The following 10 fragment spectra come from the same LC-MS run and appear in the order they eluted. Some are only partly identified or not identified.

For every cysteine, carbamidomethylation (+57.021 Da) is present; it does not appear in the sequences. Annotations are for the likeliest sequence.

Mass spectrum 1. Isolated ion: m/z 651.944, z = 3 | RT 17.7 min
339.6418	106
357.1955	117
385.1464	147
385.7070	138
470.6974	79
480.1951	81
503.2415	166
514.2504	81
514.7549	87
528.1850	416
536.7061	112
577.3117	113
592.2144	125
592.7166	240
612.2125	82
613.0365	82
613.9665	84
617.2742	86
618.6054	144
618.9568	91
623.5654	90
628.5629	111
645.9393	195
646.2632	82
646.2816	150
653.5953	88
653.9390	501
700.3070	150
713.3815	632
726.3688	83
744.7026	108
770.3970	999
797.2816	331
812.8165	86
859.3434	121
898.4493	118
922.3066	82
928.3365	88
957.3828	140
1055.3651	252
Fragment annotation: y5 (503.2415); y7 (713.3815); y7^2 (357.1955); y8 (770.3970); y8^2 (385.7070); y9 (898.4493); y10^2 (514.2504); b8 (797.2816); b10 (1055.3651); b10^2 (528.1850); b11^2 (592.2144); b10-98 (957.3828); b12-17^2 (612.2125); p-98^3 (618.9568); p-17^3 (645.9393); y10^2+i (514.7549); b11^2+i (592.7166)
Putative peptide: DGS(+79.97)NKSGAEEQGPIDGPSK at M+1, 0.90

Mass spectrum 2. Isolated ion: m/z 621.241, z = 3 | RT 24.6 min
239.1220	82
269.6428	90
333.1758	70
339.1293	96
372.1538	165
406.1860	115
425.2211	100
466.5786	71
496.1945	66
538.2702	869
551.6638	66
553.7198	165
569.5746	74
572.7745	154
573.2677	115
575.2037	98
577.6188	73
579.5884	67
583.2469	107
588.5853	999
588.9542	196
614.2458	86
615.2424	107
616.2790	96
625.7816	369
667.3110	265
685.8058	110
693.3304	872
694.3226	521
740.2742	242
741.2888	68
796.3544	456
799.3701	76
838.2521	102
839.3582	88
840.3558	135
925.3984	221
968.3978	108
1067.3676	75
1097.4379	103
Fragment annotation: none made
Putative peptide: unidentified

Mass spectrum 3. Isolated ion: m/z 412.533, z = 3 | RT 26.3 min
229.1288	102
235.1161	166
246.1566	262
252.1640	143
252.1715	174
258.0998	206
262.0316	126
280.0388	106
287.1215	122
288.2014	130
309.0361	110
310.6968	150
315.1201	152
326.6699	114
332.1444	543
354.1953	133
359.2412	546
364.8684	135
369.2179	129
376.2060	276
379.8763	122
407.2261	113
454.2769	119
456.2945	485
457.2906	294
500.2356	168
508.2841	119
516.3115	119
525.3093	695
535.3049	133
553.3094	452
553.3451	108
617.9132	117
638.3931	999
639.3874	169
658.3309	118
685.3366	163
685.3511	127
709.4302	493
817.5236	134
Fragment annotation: none made
Putative peptide: unassigned

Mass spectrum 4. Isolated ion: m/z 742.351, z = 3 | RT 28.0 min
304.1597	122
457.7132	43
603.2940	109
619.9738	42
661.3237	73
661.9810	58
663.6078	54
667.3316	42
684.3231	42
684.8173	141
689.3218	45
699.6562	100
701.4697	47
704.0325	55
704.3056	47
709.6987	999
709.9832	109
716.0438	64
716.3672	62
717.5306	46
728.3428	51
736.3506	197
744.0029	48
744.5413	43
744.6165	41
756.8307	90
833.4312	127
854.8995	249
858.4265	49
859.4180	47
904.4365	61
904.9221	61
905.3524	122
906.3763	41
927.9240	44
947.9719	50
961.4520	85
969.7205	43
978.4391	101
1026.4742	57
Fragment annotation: none made
Putative peptide: unknown

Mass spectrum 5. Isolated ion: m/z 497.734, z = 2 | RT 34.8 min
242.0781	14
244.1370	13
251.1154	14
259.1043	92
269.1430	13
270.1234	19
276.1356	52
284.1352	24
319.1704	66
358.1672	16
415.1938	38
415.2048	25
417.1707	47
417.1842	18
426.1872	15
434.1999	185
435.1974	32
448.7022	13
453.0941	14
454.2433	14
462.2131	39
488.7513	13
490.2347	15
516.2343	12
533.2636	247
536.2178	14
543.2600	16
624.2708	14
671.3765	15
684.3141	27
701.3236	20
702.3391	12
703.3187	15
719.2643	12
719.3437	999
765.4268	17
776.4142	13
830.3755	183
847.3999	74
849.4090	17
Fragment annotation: y3 (319.1704); y4 (434.1999); y5 (533.2636); y6 (719.3437); y7 (847.3999); b2 (276.1356); b3 (462.2131); y2-18 (244.1370); y4-17 (417.1707); y5-17 (516.2343); y6-18 (701.3236); y7-17 (830.3755); y7-18^2 (415.2048); b2-17 (259.1043)
Putative peptide: FQWVDGSR, 0.95
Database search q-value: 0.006
From protein: Bone marrow proteoglycan (PRG2, P13727)
Taxon: Homo sapiens

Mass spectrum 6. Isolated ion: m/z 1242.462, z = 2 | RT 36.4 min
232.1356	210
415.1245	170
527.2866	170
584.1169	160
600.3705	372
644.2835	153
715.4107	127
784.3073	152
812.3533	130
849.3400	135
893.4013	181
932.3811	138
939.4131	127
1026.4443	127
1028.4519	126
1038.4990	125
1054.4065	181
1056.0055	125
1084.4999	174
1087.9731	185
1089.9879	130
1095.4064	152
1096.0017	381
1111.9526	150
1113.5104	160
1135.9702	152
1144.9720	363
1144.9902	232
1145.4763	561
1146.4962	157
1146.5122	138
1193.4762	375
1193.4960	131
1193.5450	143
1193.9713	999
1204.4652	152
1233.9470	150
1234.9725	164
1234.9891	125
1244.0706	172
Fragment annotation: none made
Putative peptide: no peptide assigned

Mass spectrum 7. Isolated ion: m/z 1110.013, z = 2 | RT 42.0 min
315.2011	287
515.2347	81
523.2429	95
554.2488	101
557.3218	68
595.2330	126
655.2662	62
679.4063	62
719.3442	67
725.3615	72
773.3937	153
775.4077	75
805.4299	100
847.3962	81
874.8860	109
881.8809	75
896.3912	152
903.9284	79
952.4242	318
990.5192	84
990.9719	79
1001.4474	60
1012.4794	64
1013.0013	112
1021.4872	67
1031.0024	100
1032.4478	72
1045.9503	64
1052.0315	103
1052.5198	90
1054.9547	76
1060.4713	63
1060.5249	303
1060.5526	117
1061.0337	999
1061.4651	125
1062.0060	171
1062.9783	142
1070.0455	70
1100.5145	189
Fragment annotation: none made
Putative peptide: not identified

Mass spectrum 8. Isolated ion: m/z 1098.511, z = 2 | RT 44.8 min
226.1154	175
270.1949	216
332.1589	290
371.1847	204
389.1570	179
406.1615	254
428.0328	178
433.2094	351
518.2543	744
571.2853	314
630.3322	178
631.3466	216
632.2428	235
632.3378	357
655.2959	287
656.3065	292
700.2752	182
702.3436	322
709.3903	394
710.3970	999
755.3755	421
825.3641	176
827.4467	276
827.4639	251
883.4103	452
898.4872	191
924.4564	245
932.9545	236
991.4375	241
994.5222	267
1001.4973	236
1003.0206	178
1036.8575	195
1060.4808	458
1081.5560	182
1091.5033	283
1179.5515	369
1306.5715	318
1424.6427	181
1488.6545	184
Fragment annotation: none made
Putative peptide: none found

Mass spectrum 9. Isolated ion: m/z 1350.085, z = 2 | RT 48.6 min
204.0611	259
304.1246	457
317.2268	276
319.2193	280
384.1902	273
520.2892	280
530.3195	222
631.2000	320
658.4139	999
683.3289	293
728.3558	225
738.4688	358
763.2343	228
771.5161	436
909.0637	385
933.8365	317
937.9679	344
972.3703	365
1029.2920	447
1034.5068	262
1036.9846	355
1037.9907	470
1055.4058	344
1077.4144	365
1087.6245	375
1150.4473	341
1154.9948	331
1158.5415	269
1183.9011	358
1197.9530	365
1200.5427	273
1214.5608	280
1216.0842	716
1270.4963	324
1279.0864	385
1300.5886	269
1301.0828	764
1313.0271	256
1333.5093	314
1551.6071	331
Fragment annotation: y4 (530.3195); y5 (658.4139); y9 (1200.5427); y18-17^2 (1154.9948)
Putative peptide: IPYTKS(+79.97)QTEAHYSCQS(+79.97)KEILR, 0.10; IPYTKSQTEAHY(+79.97)SCQS(+79.97)KEILR, 0.05; IPYTKS(+79.97)QTEAHYS(+79.97)CQSKEILR, 0.05; IPY(+79.97)TKSQTEAHYSCQS(+79.97)KEILR, 0.05
Localization is not certain.

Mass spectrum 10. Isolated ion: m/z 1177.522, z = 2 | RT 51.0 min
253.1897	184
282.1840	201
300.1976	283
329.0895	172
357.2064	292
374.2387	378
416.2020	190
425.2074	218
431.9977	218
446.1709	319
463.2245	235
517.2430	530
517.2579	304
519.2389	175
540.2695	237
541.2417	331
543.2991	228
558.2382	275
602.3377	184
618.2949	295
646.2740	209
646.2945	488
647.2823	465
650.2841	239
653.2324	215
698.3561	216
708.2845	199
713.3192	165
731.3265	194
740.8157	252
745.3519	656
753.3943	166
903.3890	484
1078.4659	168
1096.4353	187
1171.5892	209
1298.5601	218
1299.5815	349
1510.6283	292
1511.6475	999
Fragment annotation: none made
Putative peptide: unknown

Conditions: Organism of origin: Homo sapiens. Enzyme used for proteolysis: trypsin. The peptides were measured on autoflex.